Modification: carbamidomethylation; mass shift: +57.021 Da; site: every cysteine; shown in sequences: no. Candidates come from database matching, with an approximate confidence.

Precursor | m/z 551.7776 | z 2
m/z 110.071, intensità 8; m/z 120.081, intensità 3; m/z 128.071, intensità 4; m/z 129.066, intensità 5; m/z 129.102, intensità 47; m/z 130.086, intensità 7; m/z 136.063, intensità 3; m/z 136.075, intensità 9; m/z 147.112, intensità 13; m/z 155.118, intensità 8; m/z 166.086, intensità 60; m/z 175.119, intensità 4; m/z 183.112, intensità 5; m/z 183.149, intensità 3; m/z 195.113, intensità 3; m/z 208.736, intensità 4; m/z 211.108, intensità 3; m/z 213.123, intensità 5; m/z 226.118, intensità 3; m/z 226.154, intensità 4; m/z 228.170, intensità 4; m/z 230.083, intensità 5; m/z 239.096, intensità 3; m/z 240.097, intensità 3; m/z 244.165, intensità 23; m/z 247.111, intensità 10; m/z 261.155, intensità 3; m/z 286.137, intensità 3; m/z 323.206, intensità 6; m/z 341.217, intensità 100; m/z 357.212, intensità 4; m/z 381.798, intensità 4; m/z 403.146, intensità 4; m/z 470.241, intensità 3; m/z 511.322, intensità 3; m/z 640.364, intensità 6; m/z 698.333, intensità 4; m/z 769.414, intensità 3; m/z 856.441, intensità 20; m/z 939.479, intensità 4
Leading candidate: VM[+15.9949]SEEGLPPK
Confidence in the match: almost certain
Close rivals: none in contention
Precursor error: +2.8 ppm
Share of listed intensity explained: 63%
Backbone bonds with an ion: 7 of 9
Ion assignments: 341.217 (y3+), 129.102 (y1-H2O+), 244.165 (y2+), 856.441 (y8+), 147.112 (y1+), 247.111 (b2+), 130.086 (y1-NH3+), 323.206 (y3-H2O+), 640.364 (y6+), 183.112 (b2-CH4SO+), 698.333 (b7-CH4SO+), 403.146 (int(SEEG)), 939.479 (y9-CH4SO+), 226.154 (y2-H2O+), 511.322 (y5+), 195.113 (int(PP)), 769.414 (y7+)

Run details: For digestion, trypsin was used. The mass spectrometer used was Q Exactive, with HCD as the fragmentation method.